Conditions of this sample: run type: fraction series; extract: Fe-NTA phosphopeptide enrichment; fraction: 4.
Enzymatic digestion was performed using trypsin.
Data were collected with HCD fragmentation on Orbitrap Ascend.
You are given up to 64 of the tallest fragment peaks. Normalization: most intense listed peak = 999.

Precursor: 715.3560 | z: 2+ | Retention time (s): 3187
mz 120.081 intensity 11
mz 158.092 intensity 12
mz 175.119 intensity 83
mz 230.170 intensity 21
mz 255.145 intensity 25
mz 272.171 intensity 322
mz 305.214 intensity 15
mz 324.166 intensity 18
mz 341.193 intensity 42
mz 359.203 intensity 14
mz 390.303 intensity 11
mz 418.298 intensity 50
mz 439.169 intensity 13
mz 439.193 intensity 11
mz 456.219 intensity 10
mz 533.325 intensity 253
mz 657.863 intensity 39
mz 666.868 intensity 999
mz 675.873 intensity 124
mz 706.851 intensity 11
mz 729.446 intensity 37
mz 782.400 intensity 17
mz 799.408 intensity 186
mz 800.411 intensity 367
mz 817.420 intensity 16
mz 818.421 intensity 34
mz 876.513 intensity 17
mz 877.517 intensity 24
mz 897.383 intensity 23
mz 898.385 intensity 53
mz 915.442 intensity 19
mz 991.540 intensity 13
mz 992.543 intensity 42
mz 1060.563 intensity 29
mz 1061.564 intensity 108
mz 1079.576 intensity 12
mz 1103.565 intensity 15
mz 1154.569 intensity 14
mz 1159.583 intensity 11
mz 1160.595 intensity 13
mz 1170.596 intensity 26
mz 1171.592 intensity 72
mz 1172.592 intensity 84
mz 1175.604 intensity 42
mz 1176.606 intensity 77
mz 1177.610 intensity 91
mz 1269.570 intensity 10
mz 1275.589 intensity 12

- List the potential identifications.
  1. (tmtpro)-LDPVFDS(ph)PR (very strong, 99%)

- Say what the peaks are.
  272.17: y2
533.33: b2
799.41: y7-98
175.12: y1
418.30: b1
341.19: y3-98
729.45: b4
1060.56: b7-98
255.15: y2-17
897.38: y7
876.51: b5
305.21: cleaved tag
439.17: y3
991.54: b6
158.09: y1-17
120.08: immonium F
390.30: a1
456.22: y4-98

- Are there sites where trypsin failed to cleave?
  No missed sites.

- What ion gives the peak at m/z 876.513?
  The signal at m/z 876.513 corresponds to b5, namely the first 5 residues (LDPVF), charge 1+.